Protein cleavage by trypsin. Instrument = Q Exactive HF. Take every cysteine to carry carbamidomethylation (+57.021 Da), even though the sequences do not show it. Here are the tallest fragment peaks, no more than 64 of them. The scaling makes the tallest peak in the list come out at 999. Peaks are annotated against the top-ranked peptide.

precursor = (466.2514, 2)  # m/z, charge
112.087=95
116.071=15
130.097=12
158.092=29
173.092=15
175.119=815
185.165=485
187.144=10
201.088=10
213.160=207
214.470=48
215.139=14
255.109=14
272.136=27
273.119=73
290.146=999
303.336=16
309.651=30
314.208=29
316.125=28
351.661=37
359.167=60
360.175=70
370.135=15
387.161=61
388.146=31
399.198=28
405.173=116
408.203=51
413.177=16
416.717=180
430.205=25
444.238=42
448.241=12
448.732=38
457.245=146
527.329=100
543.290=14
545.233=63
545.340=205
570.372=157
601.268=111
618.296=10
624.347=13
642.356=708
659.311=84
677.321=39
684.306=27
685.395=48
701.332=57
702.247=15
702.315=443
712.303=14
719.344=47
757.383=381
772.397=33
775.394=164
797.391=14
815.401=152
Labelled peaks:
175.119,y(1)
290.146,y(2)
405.173,y(3)
618.296,y(5)
309.651,y(5)++
719.344,y(6)
360.175,y(6)++
416.717,y(7)++
213.160,b(2)
314.208,b(3)
527.329,b(5)
642.356,b(6)
757.383,b(7)
158.092,y(1)-NH3
272.136,y(2)-H2O
273.119,y(2)-NH3
387.161,y(3)-H2O
388.146,y(3)-NH3
601.268,y(5)-NH3
701.332,y(6)-H2O
702.315,y(6)-NH3
351.661,y(6)-NH3++
815.401,y(7)-NH3
408.203,y(7)-NH3++
624.347,b(6)-H2O
185.165,a(2)
457.245,prec-H2O++
187.144,int(LT-CO)
215.139,int(LT)
430.205,int(TGRN(deam))
112.087,imm. R-NH3
Best hit: VLTGRN(deam)DR (99%)
Modifications: deamidation on N6
Formula: C37H66N14O14
Theoretical neutral mass: 930.4883 Da
Explained intensity: 82%
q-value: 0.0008
Source protein: Matrilin-3 (MATN3, A0A2B4SV97)
Neutral mass: 930.488 Da
Residues whose order the peaks leave open: G4-R5